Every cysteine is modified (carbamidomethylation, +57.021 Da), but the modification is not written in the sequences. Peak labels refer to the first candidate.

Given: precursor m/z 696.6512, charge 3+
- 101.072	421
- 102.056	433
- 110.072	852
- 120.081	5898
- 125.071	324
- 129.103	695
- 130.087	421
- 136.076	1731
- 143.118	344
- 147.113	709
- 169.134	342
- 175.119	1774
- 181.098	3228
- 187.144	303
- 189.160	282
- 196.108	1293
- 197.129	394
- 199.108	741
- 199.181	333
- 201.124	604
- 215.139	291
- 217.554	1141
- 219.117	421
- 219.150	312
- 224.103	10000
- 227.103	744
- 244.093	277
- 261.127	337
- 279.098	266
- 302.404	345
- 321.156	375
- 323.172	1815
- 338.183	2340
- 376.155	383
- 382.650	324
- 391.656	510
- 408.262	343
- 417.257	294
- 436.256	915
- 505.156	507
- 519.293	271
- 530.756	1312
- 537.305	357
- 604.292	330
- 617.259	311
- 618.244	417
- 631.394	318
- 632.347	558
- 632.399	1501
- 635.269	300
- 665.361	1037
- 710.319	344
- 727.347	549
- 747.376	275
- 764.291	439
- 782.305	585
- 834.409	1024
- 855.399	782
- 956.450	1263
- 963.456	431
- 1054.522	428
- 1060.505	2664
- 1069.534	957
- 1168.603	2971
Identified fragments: 175.12 -> y1 +R, 417.26 -> y2 +K(gg), 632.35 -> y4 +SQ, 747.38 -> y5 +D, 834.41 -> y6 +S, 963.46 -> y7 +E, 1060.51 -> y8 +P, 530.76 -> y8++, 604.29 -> y9++ +F, 727.35 -> y11++ +M(ox)V, 244.09 -> b2 +QD, 635.27 -> b5 +YDL, 782.31 -> b6 +M(ox), 505.16 -> b4-NH3, 617.26 -> b5-H2O, 618.24 -> b5-NH3, 764.29 -> b6-H2O, 101.07 -> a1, 376.16 -> internal DLM(ox), 102.06 -> imm E, 120.08 -> imm F, 136.08 -> imm Y
Candidate peptides:
1) QDYDLM(ox)VFPESDSQK(gg)R | almost certain
PTMs: oxidation on M6 and a diglycine remnant of ubiquitin on K15
Calculated mass: 2086.9266 Da
Precursor mass error: +2.5 ppm
Share of listed intensity explained: 33%
Bonds covered: 11 of 15
Organism: Homo sapiens
Residues the ladder does not order: Q1-D2, Y3-L5, S13-Q14

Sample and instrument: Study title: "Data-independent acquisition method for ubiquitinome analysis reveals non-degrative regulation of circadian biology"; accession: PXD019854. The sample was taken from Homo sapiens. Experimental condition: strain: U2OS; material: cells; treatment: MG132 (proteasome inhibitor); dose: 10 µM; time: 4 h; medium: DMEM with 10% fetal bovine serum; extract: diGly (K-ε-GG) antibody enrichment; fraction: pool P1. The protease used was trypsin. MS instrument: Q Exactive | fragmentation: HCD.